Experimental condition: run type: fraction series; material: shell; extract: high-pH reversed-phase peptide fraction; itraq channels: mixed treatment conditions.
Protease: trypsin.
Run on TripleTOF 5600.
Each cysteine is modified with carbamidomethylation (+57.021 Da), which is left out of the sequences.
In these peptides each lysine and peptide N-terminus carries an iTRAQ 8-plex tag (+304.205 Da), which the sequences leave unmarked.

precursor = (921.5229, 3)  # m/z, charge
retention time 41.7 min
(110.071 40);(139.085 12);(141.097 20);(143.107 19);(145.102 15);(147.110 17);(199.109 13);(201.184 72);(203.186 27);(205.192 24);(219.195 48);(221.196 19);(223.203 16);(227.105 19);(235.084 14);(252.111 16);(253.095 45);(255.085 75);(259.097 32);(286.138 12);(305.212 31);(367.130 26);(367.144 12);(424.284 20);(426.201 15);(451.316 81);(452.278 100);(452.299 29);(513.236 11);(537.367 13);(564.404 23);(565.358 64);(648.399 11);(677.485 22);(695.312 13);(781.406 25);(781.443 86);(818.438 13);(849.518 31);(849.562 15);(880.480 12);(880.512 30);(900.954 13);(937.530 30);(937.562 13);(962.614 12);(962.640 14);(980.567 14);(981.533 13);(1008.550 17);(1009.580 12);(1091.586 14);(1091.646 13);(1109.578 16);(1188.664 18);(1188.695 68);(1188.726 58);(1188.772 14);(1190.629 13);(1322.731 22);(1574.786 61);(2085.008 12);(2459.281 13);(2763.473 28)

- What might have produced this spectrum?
  FITDVGATVNHDPEIGDLLK
Confidence: very strong

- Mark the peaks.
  {"110.071": "immonium H", "286.138": "internal-IGD", "305.212": "tag ion", "424.284": "a1", "451.316": "y1", "452.278": "b1", "537.367": "a2", "564.404": "y2", "565.358": "b2", "648.399": "b3-H2O", "677.485": "y3", "781.443": "b4", "818.438": "y12-H2O++", "849.518": "y5", "880.512": "b5", "900.954": "b14++", "937.530": "b6", "962.614": "y6", "980.567": "a7", "1008.550": "b7", "1091.586": "b8-H2O", "1091.646": "y7", "1188.726": "y8", "1322.731": "b10", "1574.786": "b12"}

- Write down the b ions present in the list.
  b1, b2, b4, b5, b6, b7, b10, b12 and b14.

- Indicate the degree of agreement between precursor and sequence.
  Compared with the calculated m/z (921.5110), the error amounts to +12.9 ppm.

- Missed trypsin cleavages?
  None.